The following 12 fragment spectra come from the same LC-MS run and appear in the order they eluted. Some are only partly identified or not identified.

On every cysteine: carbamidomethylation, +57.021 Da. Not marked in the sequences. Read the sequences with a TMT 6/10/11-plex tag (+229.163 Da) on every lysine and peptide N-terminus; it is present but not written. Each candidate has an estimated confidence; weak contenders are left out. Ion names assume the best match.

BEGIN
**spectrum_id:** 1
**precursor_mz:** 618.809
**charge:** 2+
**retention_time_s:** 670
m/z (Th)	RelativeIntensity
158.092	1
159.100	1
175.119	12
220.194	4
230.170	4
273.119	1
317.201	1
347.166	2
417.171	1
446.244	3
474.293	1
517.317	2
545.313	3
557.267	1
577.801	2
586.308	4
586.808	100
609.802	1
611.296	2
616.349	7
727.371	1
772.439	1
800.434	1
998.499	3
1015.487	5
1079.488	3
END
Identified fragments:
175.119: y1+ +R
317.201: b1+ +S
446.244: b2+ +E
545.313: b3+ +V
616.349: b4+ +A
800.434: b6+ +PS
158.092: y1-NH3+
273.119: y2-NH3+
557.267: y5-CH4SO+
727.371: y7-CH4SO+
998.499: b8-CH4SO+
517.317: a3+
772.439: a6+
586.808: p-CH4SO++
609.802: p-H2O++
230.170: cleaved tag
Best hit: SEVAPSM[Oxidation]DR (99%)
PTMs: oxidation on M7 | Matched intensity: 85%

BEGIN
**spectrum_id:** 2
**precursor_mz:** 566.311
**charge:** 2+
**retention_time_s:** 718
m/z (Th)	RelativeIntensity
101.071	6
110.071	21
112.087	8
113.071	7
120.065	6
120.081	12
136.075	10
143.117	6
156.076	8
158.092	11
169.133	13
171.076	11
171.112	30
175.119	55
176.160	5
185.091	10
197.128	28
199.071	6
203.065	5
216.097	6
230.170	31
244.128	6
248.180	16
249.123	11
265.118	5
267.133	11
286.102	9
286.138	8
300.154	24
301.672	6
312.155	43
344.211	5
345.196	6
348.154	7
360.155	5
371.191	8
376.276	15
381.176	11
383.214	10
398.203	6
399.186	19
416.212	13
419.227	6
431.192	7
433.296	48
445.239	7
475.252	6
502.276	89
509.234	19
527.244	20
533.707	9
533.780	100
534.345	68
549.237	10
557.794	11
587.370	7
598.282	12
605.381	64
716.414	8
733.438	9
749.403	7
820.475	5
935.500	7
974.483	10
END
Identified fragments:
175.119: y1+ +R
383.214: y3+ +HA
344.211: b1+ +N
749.403: b4+ +YLE
158.092: y1-NH3+
557.794: p-NH3++
110.071: immonium H
112.087: immonium R-NH3
136.075: immonium Y
230.170: cleaved tag
Best hit: NYLEHAR (85%)
PTMs: only the fixed ones | Matched intensity: 16%

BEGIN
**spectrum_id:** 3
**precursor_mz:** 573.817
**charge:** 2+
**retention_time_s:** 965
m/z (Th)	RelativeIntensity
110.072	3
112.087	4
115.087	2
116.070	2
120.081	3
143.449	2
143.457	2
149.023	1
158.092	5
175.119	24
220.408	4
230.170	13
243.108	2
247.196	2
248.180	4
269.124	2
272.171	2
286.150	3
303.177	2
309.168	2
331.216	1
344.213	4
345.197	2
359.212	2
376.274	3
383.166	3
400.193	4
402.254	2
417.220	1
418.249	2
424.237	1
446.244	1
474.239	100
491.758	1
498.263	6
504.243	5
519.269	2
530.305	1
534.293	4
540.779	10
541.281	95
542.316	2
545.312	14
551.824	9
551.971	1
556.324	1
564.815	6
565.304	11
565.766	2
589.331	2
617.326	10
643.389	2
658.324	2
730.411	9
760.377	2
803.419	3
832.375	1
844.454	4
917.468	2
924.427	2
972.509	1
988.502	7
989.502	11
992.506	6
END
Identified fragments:
175.119: y1+ +R
303.177: y2+ +Q
417.220: y3+ +N
530.305: y4+ +I
643.389: y5+ +L
803.419: y6+ +C
344.213: b1+ +N
504.243: b2+ +C
617.326: b3+ +L
730.411: b4+ +I
844.454: b5+ +N
972.509: b6+ +Q
158.092: y1-NH3+
286.150: y2-NH3+
400.193: y3-NH3+
589.331: a3+
564.815: p-H2O++
565.304: p-NH3++
112.087: immonium R-NH3
230.170: cleaved tag
Best hit: NCLINQR (99%)
PTMs: only the fixed ones | Matched intensity: 26%

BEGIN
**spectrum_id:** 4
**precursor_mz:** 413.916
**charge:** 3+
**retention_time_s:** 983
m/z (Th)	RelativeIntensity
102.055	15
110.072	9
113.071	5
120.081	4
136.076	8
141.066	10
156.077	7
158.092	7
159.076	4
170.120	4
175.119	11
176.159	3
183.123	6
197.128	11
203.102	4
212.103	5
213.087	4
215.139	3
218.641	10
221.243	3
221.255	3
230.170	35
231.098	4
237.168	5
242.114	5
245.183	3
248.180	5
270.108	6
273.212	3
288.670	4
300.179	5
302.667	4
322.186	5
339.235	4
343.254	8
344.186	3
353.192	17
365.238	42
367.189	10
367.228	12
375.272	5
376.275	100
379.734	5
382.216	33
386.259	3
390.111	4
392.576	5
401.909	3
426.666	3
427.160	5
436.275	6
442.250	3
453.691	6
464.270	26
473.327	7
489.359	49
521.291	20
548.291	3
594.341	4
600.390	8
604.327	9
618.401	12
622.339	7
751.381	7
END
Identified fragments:
376.275: y1+ +K
489.359: y2+ +I
245.183: y2++
618.401: y3+ +E
464.270: b2+ +YA
521.291: b3+ +G
622.339: b4+ +T
751.381: b5+ +E
600.390: y3-H2O+
379.734: y5-H2O++
604.327: b4-H2O+
365.238: a1+
436.275: a2+
594.341: a4+
141.066: internal-GT-H2O
159.076: internal-GT
203.102: internal-TE-CO
213.087: internal-TE-H2O
231.098: internal-TE
102.055: immonium E
136.076: immonium Y
230.170: cleaved tag
Best hit: YAGTEIK (98%)
PTMs: only the fixed ones | Matched intensity: 59%

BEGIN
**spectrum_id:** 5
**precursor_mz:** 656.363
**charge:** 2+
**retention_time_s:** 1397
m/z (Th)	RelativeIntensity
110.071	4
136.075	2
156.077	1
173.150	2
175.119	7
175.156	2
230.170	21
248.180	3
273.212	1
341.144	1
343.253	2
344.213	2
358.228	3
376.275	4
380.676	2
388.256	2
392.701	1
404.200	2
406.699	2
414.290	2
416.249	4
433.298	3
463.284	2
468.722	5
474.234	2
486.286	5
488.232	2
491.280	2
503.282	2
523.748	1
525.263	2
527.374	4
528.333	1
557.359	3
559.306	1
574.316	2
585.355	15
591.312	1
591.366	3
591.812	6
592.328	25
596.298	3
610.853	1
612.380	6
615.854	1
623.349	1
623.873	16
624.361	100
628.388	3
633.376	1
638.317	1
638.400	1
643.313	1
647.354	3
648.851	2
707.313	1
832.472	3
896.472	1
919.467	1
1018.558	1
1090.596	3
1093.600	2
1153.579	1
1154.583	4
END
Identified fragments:
376.275: y1+ +K
433.298: y2+ +G
591.366: y4+ +GT
896.472: y7+ +SAM[Oxidation]
416.249: b1+ +W
503.282: b2+ +S
574.316: b3+ +A
832.472: y7-CH4SO+
388.256: a1+
624.361: p-CH4SO++
647.354: p-H2O++
230.170: cleaved tag
Best hit: WSAM[Oxidation]GTGK (90%)
PTMs: oxidation on M4 | Matched intensity: 47%

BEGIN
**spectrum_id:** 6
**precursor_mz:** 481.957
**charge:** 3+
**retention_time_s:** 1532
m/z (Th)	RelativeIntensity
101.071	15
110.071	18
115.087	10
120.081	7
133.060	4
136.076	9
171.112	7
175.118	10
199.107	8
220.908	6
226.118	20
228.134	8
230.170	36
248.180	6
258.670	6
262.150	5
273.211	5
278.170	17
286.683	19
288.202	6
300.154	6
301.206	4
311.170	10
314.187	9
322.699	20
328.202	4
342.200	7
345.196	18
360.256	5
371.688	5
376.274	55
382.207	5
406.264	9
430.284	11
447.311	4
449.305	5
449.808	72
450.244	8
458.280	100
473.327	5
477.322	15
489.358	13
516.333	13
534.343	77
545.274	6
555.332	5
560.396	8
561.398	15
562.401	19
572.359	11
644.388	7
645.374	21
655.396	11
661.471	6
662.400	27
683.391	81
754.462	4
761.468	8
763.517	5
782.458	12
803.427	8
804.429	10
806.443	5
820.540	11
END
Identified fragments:
376.274: y1+ +K
477.322: y2+ +T
534.343: y3+ +G
662.400: y4+ +Q
761.468: y5+ +V
345.196: b1+ +D
458.280: b2+ +I
555.332: b3+ +P
683.391: b4+ +Q
782.458: b5+ +V
516.333: y3-H2O+
258.670: y3-H2O++
644.388: y4-H2O+
645.374: y4-NH3+
322.699: y4-H2O++
430.284: a2+
655.396: a4+
754.462: a5+
226.118: internal-PQ
228.134: internal-QV
101.071: immonium Q
230.170: cleaved tag
Best hit: DIPQVQGTK (99%)
PTMs: only the fixed ones | Matched intensity: 58%

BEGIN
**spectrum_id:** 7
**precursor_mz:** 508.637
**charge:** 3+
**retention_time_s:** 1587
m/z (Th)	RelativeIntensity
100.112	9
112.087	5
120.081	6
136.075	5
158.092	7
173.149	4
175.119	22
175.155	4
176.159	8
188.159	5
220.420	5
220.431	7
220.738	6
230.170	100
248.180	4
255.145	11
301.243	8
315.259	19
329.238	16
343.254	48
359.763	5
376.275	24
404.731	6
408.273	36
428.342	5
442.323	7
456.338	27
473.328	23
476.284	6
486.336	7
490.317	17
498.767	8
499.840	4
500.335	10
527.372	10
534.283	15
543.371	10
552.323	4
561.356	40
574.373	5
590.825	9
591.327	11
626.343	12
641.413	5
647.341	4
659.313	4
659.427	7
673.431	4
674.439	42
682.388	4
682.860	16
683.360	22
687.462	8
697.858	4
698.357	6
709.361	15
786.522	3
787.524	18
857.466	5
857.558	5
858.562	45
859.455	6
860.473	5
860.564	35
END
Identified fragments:
175.119: y1+ +R
709.361: y7+
591.327: y9++ +KD
343.254: b1+ +L
408.273: b3++ +KD
552.323: b7++
158.092: y1-NH3+
315.259: a1+
112.087: immonium R-NH3
120.081: immonium F
230.170: cleaved tag
Best hit: LKDGGSSVFR (90%)
PTMs: only the fixed ones | Matched intensity: 32%

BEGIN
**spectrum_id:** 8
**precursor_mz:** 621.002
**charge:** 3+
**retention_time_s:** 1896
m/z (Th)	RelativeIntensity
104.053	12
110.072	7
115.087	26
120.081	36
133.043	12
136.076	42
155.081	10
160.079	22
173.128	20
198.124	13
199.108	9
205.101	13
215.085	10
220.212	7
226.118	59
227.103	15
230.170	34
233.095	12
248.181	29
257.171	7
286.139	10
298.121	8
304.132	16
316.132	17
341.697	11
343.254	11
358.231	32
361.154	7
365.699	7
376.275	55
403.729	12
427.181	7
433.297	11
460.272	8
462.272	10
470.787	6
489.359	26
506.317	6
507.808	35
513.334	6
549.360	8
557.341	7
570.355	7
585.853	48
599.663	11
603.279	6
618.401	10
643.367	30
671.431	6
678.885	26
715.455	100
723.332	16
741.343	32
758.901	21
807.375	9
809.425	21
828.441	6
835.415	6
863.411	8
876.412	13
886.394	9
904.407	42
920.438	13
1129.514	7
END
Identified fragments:
376.275: y1+ +K
513.334: y2+ +H
257.171: y2++
570.355: y3+ +G
828.441: y5+ +EE
758.901: y11++
807.375: b5+
599.663: p-CH4SO+++
104.053: immonium M
110.072: immonium H
230.170: cleaved tag
Best hit: DM[Oxidation]VTDIIEEGHK (90%)
PTMs: oxidation on M2 | Matched intensity: 15%

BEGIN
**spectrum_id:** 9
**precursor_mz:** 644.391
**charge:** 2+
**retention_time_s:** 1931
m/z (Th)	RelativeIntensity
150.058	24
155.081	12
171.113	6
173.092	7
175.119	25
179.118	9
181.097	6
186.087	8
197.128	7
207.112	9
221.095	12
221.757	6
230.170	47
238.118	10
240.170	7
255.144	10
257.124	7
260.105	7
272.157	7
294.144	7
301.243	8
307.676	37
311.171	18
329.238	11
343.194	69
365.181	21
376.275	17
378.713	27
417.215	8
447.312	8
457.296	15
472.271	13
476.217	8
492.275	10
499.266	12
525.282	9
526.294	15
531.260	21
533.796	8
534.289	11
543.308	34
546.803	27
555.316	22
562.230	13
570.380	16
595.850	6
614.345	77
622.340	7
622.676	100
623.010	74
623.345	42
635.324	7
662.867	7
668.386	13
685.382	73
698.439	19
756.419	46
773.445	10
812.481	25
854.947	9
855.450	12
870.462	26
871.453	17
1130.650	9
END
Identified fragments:
376.275: y1+ +K
329.238: b1+ +V
301.243: a1+
230.170: cleaved tag
Best hit: VSGYYIK (80%)

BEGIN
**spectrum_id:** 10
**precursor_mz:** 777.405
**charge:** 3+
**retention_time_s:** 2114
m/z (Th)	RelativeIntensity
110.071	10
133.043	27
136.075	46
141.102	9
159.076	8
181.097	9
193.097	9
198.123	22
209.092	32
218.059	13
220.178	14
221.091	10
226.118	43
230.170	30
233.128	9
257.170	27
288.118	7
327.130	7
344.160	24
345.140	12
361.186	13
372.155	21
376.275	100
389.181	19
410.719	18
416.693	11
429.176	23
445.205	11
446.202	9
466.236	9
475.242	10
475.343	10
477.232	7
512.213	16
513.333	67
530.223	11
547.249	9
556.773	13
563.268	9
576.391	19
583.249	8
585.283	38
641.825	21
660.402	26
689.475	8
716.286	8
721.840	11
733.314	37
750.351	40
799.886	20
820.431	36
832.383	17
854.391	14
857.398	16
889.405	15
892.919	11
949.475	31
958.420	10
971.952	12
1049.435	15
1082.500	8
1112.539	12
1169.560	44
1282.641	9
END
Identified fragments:
376.275: y1+ +K
475.343: y2+ +V
576.391: y3+ +T
689.475: y4+ +L
563.268: b3+ +SMD
854.391: b5+ +YQ
1082.500: b7+ +VE
136.075: immonium Y
230.170: cleaved tag
Best hit: SMDYQVEAGSENTLTVK (90%)
PTMs: only the fixed ones | Matched intensity: 20%

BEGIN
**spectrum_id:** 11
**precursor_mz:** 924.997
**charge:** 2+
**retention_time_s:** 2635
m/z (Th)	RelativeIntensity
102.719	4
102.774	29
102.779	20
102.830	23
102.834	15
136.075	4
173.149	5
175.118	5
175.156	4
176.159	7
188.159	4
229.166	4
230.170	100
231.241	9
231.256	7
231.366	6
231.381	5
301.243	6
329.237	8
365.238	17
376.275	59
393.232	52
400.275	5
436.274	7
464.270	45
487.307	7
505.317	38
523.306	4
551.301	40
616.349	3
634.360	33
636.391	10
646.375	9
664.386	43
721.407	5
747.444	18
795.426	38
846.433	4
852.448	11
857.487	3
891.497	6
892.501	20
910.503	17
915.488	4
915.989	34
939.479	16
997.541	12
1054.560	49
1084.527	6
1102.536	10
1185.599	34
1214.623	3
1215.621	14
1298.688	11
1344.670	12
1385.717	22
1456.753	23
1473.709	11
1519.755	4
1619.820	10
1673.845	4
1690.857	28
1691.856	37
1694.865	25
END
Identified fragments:
376.275: y1+ +K
505.317: y2+ +E
634.360: y3+ +E
747.444: y4+ +I
910.503: y5+ +Y
997.541: y6+ +S
1054.560: y7+ +G
1185.599: y8+ +M
1298.688: y9+ +L
1385.717: y10+ +S
1456.753: y11+ +A
393.232: b1+ +Y
464.270: b2+ +A
551.301: b3+ +S
664.386: b4+ +L
795.426: b5+ +M
852.448: b6+ +G
939.479: b7+ +S
1102.536: b8+ +Y
1215.621: b9+ +I
1344.670: b10+ +E
1473.709: b11+ +E
487.307: y2-H2O+
616.349: y3-H2O+
892.501: y5-H2O+
646.375: b4-H2O+
1084.527: b8-H2O+
365.238: a1+
436.274: a2+
523.306: a3+
636.391: a4+
915.989: p-H2O++
136.075: immonium Y
230.170: cleaved tag
Best hit: YASLMGSYIEEK (99%)
PTMs: only the fixed ones | Matched intensity: 73%

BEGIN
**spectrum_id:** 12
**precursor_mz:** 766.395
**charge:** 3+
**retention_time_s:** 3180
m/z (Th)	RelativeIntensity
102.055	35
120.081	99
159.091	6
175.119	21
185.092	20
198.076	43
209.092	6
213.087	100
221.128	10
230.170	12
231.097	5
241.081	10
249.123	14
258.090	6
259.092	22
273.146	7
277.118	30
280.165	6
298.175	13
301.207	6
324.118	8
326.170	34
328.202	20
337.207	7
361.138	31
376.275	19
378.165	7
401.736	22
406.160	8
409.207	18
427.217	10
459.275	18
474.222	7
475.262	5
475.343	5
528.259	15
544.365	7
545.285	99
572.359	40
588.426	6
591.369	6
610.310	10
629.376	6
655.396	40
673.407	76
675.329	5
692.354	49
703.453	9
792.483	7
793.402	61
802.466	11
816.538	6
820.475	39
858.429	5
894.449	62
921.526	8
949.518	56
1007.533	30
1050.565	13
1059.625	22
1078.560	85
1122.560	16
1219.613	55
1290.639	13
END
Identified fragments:
175.119: y1+ +R
545.285: y4+ +PCL
273.146: y4++
692.354: y5+ +F
793.402: y6+ +T
894.449: y7+ +T
1007.533: y8+ +L
1122.560: y9+ +D
1219.613: y10+ +P
610.310: y10++
301.207: b1+ +A
459.275: b3+ +GT
572.359: b4+ +L
673.407: b5+ +T
820.475: b6+ +F
949.518: b7+ +E
1078.560: b8+ +E
1290.639: b10+ +PD
528.259: y4-NH3+
675.329: y5-NH3+
655.396: b5-H2O+
802.466: b6-H2O+
544.365: a4+
792.483: a6+
921.526: a7+
1050.565: a8+
185.092: internal-PD-CO
213.087: internal-PD
221.128: internal-TF-CO
231.097: internal-EE-CO
241.081: internal-EE-H2O
249.123: internal-TF
258.090: internal-PC
259.092: internal-EE
277.118: internal-FE
326.170: internal-PDL
378.165: internal-TFE
406.160: internal-FEE
427.217: internal-PDLT
102.055: immonium E
120.081: immonium F
230.170: cleaved tag
Best hit: AGTLTFEEPDLTTFPCLR (99%)
PTMs: only the fixed ones | Matched intensity: 82%

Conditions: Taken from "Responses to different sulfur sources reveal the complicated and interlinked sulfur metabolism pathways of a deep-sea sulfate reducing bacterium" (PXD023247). Species sampled: Oceanidesulfovibrio marinus. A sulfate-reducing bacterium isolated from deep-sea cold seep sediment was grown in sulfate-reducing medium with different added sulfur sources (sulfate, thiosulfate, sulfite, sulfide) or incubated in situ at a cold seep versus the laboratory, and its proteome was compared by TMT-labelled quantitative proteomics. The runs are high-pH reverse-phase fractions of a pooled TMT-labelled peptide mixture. The sample: run type: fraction series; strain: CS1; material: cells. The protein sample was treated with trypsin for digestion. Mass spectrometer Q Exactive Plus, fragmentation HCD.